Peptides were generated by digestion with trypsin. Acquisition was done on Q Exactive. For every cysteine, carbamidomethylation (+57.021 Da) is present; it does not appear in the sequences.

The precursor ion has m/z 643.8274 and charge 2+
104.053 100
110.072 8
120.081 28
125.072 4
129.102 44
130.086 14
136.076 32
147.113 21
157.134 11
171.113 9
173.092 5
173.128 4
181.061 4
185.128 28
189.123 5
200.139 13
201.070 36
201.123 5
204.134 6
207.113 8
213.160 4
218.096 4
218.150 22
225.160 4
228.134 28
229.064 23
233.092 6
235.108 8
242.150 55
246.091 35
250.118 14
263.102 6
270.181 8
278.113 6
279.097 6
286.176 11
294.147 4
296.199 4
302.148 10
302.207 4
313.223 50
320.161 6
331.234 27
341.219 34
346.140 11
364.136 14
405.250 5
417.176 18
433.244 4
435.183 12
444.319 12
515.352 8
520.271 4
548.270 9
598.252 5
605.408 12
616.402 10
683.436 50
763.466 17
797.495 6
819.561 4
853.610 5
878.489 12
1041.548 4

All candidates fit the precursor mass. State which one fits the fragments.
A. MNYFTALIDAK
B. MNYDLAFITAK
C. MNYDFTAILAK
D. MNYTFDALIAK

C
Matched b and y ion counts: 5 for A, 6 for B, 10 for C and 8 for D.

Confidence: confident, 99%
Peak labels: 104.05 immonium M, 120.08 immonium F, 129.10 y1-H2O, 130.09 y1-NH3, 136.08 immonium Y, 147.11 y1, 200.14 y2-H2O, 201.12 y2-NH3, 218.10 a2, 218.15 y2, 229.06 b2-NH3, 246.09 b2, 286.18 internal TAI, 302.15 internal FTA-H2O, 313.22 y3-H2O, 320.16 internal FTA, 331.23 y3, 433.24 internal FTAI, 444.32 y4, 515.35 y5, 616.40 y6, 763.47 y7, 878.49 y8, 1041.55 y9